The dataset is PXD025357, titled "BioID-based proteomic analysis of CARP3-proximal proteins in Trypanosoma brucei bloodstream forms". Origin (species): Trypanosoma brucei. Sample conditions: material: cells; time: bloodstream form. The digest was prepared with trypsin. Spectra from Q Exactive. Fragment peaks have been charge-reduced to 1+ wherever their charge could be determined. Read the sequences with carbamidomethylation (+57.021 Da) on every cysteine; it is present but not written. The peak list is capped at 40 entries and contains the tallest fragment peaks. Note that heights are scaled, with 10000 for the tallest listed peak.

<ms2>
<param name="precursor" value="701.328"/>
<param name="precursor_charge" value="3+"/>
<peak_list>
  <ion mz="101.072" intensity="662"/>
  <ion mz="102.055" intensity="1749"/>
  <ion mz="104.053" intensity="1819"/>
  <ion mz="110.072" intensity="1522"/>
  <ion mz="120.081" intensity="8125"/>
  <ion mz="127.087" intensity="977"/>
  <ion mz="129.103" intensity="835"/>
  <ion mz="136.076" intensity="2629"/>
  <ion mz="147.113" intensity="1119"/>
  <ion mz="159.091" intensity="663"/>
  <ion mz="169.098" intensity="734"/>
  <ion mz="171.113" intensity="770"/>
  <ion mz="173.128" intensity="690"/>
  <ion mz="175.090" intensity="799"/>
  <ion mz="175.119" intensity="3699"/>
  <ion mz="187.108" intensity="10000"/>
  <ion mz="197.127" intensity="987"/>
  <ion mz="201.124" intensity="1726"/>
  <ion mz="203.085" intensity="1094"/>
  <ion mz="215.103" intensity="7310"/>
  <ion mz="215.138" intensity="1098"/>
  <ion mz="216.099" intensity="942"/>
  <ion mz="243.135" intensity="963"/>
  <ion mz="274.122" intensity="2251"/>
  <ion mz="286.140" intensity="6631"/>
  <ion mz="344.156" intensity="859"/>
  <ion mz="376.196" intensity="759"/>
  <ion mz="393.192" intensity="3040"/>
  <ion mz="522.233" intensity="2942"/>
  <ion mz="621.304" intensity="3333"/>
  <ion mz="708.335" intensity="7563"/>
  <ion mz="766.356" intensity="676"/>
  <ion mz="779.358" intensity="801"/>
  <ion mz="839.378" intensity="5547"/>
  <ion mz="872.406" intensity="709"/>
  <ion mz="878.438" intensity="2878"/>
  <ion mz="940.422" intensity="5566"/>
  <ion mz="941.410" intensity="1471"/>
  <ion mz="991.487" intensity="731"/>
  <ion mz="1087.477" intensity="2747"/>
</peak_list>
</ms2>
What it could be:
  DVAMAALTNQFTMSVESMR, 99%
PTMs: none
Chemical formula: C87H144N24O30S3
Share of listed intensity explained: 77%
Cleavages seen: 9 of 18
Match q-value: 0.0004
Order not fixed by the main ion series: D1-V2, M4-F11, S17-M18
Fragment annotation: 187.108 (a2), 120.081 (immonium F), 708.335 (y6), 215.103 (b2), 286.140 (b3), 940.422 (y8), 839.378 (y7), 175.119 (y1), 621.304 (y5), 393.192 (y3), 522.233 (y4), 274.122 (internal-AMA), 104.053 (immonium M), 102.055 (immonium E), 215.138 (internal-LT), 203.085 (internal-AM), 197.127 (internal-LT-18), 216.099 (internal-TN), 344.156 (internal-TNQ), 175.090 (internal-AM-28), 171.113 (internal-VA), 101.072 (immonium Q)